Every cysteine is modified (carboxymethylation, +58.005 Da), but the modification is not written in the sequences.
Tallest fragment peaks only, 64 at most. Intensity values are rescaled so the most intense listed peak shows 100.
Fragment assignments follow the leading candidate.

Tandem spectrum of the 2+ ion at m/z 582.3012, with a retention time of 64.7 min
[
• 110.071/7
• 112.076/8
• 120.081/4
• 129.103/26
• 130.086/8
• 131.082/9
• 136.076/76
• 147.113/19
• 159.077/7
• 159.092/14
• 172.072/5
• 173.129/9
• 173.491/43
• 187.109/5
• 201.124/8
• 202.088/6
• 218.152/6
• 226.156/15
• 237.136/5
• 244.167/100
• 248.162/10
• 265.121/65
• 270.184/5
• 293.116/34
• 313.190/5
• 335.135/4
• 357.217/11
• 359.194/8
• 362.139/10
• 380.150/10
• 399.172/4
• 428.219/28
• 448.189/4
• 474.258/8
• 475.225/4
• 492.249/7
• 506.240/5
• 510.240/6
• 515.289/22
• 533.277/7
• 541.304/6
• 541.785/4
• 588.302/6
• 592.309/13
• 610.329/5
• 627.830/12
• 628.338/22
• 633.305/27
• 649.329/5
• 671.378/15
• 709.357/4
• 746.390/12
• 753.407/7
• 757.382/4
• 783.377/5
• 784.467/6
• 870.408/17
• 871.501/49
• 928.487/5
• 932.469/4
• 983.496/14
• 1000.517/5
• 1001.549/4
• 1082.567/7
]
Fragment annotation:
- y1+ +K, 147.11
- y2+ +P, 244.17
- y3+ +D, 359.19
- y5+ +GV, 515.29
- y6+ +K[+27.9949], 671.38
- y7+ +L, 784.47
- y8+ +S, 871.50
- y9+ +E, 1000.52
- b2+ +YE, 293.12
- b3+ +S, 380.15
- b5+ +LK[+27.9949], 649.33
- y1-H2O+, 129.10
- y1-NH3+, 130.09
- y2-H2O+, 226.16
- y9-NH3+, 983.50
- y9-NH3++, 492.25
- b3-H2O+, 362.14
- b4-H2O+, 475.23
- a2+, 265.12
- internal SL-CO, 173.13
- internal SL, 201.12
- internal LK[+27.9949], 270.18
- internal K[+27.9949]GV, 313.19
- internal SLK[+27.9949], 357.22
- internal K[+27.9949]GVD, 428.22
- Y immonium, 136.08
Candidates, best first:
1. YESLK[+27.9949]GVDPK - probable
Molecular formula: C52H82N12O18 | Calculated mass: 1162.5870 Da | Error: +0.7 ppm | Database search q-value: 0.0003 | Species: Homo sapiens | Observed mass: 1162.588 Da

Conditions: The sample was taken from Homo sapiens. Recorded for this sample: material: immortalized podocytes, streptavidin pulldown; treatment: BioID bait Cdc42; genotype: wild type. The peptides come from proteins digested with trypsin. Run on Orbitrap Fusion.